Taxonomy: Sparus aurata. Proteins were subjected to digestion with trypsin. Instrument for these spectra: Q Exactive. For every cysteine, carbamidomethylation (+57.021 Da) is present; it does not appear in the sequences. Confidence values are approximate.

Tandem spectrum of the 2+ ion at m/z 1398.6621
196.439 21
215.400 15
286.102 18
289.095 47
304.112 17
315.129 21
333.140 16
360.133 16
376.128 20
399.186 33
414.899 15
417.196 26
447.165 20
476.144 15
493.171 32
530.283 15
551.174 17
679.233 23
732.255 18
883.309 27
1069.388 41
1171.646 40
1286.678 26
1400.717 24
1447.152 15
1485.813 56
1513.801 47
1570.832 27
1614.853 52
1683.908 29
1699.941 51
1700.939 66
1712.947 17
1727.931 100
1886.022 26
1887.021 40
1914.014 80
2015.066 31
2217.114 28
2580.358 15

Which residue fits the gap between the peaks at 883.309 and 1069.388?
For a gap of 186.079, the match is tryptophan (W), with residue mass 186.079.

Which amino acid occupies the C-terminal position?
D = aspartate.

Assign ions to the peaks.
- y3, 333.140
- y4, 493.171
- y8, 883.309
- y9, 1069.388
- b3, 304.112
- b4, 417.196
- b5, 530.283
- b10, 1171.646
- b11, 1286.678
- b12, 1400.717
- b13, 1513.801
- b14, 1614.853
- b15, 1727.931
- b16, 1914.014
- b17, 2015.066
- b19, 2217.114
- y3-H2O, 315.129
- y4-NH3, 476.144
- b3-H2O, 286.102
- b4-H2O, 399.186
- a13, 1485.813
- a15, 1699.941
- a16, 1886.022
- CQ internal, 289.095
- CQA internal, 360.133
- SCQ internal, 376.128
- SCQA internal, 447.165
- a15 isotope, 1700.939
- a16 isotope, 1887.021

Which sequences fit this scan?
DSTLIMQLLRDNLTLWTSDSCQAD
Estimated probability: 99%

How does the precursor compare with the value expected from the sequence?
Taking 1398.6626 as the calculated m/z, the error equals -0.3 ppm.

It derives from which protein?
14-3-3 domain-containing protein (ywhaz, A0A671TNW1), residues 214 to 237.

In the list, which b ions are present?
b3, b4, b5, b10, b11, b12, b13, b14, b15, b16, b17 and b19.